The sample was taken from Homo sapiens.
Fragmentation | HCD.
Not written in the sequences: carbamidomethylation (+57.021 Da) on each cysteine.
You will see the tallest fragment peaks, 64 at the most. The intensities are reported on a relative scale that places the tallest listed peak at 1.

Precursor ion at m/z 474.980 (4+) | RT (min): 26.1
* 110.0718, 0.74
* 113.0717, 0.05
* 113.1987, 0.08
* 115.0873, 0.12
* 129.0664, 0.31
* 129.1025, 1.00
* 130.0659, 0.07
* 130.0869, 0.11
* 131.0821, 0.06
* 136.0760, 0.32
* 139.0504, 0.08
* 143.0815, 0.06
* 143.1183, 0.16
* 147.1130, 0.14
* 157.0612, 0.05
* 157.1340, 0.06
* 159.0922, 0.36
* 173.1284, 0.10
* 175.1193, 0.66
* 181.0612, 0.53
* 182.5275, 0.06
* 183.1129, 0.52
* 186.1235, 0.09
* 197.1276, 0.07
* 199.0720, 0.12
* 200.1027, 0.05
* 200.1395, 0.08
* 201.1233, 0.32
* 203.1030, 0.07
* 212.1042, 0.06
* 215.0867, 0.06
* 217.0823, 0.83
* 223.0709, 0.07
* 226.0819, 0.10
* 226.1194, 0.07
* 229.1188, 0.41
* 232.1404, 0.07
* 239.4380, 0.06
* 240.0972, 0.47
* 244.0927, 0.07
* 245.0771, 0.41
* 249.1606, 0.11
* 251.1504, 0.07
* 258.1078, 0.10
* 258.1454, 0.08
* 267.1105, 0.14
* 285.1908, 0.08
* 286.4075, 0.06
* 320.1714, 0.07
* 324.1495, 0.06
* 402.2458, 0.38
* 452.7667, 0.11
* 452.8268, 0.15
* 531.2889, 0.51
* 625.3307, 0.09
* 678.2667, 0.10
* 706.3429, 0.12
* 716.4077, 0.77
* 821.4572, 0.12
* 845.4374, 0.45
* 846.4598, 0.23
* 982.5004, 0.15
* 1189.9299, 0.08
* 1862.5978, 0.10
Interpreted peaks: y(1)+ +R 175.12 | y(3)+ +NI 402.25 | y(4)+ +E 531.29 | y(6)+ +GK 716.41 | y(7)+ +E 845.44 | y(8)+ +H 982.50 | y(11)++ +ENW 706.34 | b(2)+ +ID 229.12 | a(2)+ 201.12 | immonium H 110.07 | immonium W 159.09
Top candidate: IDEQENWHEGKENIR
Certainty: strong
Also possible: none
Calculated mass: 1895.8762 Da; Intensity explained: 37%; Backbone bonds with an ion: 8 of 14; Source protein: Cytosol aminopeptidase (LAP3, P28838); Organism: Homo sapiens; Observed mass: 1895.891 Da